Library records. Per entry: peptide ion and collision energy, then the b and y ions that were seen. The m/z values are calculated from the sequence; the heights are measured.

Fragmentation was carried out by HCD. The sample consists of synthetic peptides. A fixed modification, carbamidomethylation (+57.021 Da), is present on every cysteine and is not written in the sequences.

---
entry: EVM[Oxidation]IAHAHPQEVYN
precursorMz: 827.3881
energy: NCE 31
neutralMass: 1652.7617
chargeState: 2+
msms:
- [133.0608, 2, "y1"]
- [229.1183, 9, "b2"]
- [296.1241, 13, "y2"]
- [376.1537, 29, "b3"]
- [453.2185, 3, "b8(2+)"]
- [489.2378, 6, "b4"]
- [501.7449, 2, "b9(2+)"]
- [524.2351, 2, "y4"]
- [560.2748, 7, "b5"]
- [565.7742, 26, "b10(2+)"]
- [630.2955, 100, "b11(2+)"]
- [679.8297, 65, "b12(2+)"]
- [697.3338, 9, "b6"]
- [713.3326, 3, "y12(2+)"]
- [749.3464, 27, "y6"]
- [761.3614, 15, "b13(2+)"]
- [762.8668, 3, "y13(2+)"]
- [768.3709, 15, "b7"]
- [886.4053, 6, "y7"]
- [905.4298, 51, "b8"]
- [957.4424, 4, "y8"]
- [1094.5013, 11, "y9"]
- [1130.5411, 6, "b10"]
- [1165.5385, 13, "y10"]
- [1259.5837, 5, "b11"]
- [1278.6226, 8, "y11"]
- [1358.6521, 4, "b12"]
- [1425.6580, 2, "y12"]

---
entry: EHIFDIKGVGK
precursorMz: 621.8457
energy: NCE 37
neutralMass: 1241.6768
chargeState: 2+
msms:
- [147.1128, 8, "y1"]
- [204.1343, 25, "y2"]
- [267.1088, 100, "b2"]
- [303.2027, 4, "y3"]
- [360.2242, 33, "y4"]
- [380.1928, 33, "b3"]
- [488.3191, 19, "y5"]
- [557.3244, 5, "y10(2+)"]
- [601.4032, 15, "y6"]
- [642.2882, 7, "b5"]
- [716.4301, 7, "y7"]
- [755.3723, 1, "b6"]
- [863.4985, 26, "y8"]
- [940.4887, 1, "b8"]
- [976.5826, 13, "y9"]

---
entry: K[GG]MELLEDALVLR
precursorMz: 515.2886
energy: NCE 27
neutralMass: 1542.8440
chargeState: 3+
msms:
- [175.1190, 15, "y1"]
- [250.6814, 6, "y4(2+)"]
- [286.2000, 3, "y5(2+)"]
- [288.2030, 41, "y2"]
- [343.7134, 3, "y6(2+)"]
- [365.2018, 3, "b5(2+)"]
- [374.1856, 6, "b2"]
- [387.2714, 100, "y3"]
- [408.2347, 4, "y7(2+)"]
- [429.7231, 5, "b6(2+)"]
- [487.2366, 14, "b7(2+)"]
- [500.3555, 90, "y4"]
- [503.2282, 12, "b3"]
- [522.7551, 6, "b8(2+)"]
- [571.3926, 44, "y5"]
- [616.3123, 92, "b4"]
- [686.4196, 89, "y6"]
- [729.3964, 76, "b5"]
- [815.4622, 45, "y7"]
- [858.4390, 15, "b6"]
- [928.5462, 4, "y8"]
- [973.4659, 28, "b7"]
- [1044.5031, 31, "b8"]
- [1157.5870, 5, "b9"]

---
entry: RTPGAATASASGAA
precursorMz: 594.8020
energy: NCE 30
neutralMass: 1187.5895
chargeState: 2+
msms:
- [161.0921, 67, "y2"]
- [218.1135, 24, "y3"]
- [258.1561, 17, "b2"]
- [305.1456, 36, "y4"]
- [363.6983, 24, "b8(2+)"]
- [407.2143, 72, "b9(2+)"]
- [442.7329, 17, "b10(2+)"]
- [486.2489, 19, "b11(2+)"]
- [514.7596, 29, "b12(2+)"]
- [550.2782, 19, "b13(2+)"]
- [554.3045, 34, "b6"]
- [655.3522, 43, "b7"]
- [726.3893, 76, "b8"]
- [813.4213, 47, "b9"]
- [834.3952, 28, "y11"]
- [884.4584, 67, "b10"]
- [971.4905, 100, "b11"]
- [1028.5120, 83, "b12"]

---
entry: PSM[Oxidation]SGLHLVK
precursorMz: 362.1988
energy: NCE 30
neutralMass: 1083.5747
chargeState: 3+
msms:
- [147.1128, 100, "y1"]
- [185.0921, 17, "b2"]
- [246.1812, 49, "y2"]
- [248.6657, 42, "y4(2+)"]
- [332.1275, 4, "b3"]
- [333.7185, 13, "y6(2+)"]
- [359.2653, 43, "y3"]
- [363.6656, 73, "b7(2+)"]
- [377.2345, 31, "y7(2+)"]
- [419.1595, 8, "b4"]
- [420.2076, 10, "b8(2+)"]
- [450.7522, 7, "y8(2+)"]
- [476.1810, 11, "b5"]
- [494.2682, 8, "y9(2+)"]
- [496.3242, 40, "y4"]
- [589.2650, 19, "b6"]
- [609.4083, 9, "y5"]
- [666.4297, 36, "y6"]
- [753.4617, 94, "y7"]

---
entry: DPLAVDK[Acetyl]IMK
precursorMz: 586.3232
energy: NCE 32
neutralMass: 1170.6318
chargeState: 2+
msms:
- [147.1128, 7, "y1"]
- [213.0870, 34, "b2"]
- [278.1533, 11, "y2"]
- [326.1711, 41, "b3"]
- [388.2227, 1, "y6(2+)"]
- [391.2374, 7, "y3"]
- [397.2082, 26, "b4"]
- [480.2834, 1, "y8(2+)"]
- [496.2766, 5, "b5"]
- [528.8098, 11, "y9(2+)"]
- [561.3429, 12, "y4"]
- [611.3035, 1, "b6"]
- [676.3698, 31, "y5"]
- [775.4382, 64, "y6"]
- [781.4091, 3, "b7"]
- [846.4753, 100, "y7"]
- [894.4931, 2, "b8"]
- [959.5594, 32, "y8"]

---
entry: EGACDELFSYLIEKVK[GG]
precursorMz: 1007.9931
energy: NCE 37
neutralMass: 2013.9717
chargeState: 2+
msms:
- [187.0713, 17, "b2"]
- [258.1085, 9, "b3"]
- [261.1557, 100, "y1"]
- [360.2242, 76, "y2"]
- [418.1391, 8, "b4"]
- [488.3191, 85, "y3"]
- [533.1660, 14, "b5"]
- [617.3617, 54, "y4"]
- [662.2086, 8, "b6"]
- [730.4457, 28, "y5"]
- [775.2927, 10, "b7"]
- [843.5298, 19, "y6"]
- [1006.5931, 9, "y7"]
- [1093.6252, 27, "y8"]
- [1240.6936, 16, "y9"]
- [1353.7777, 6, "y10"]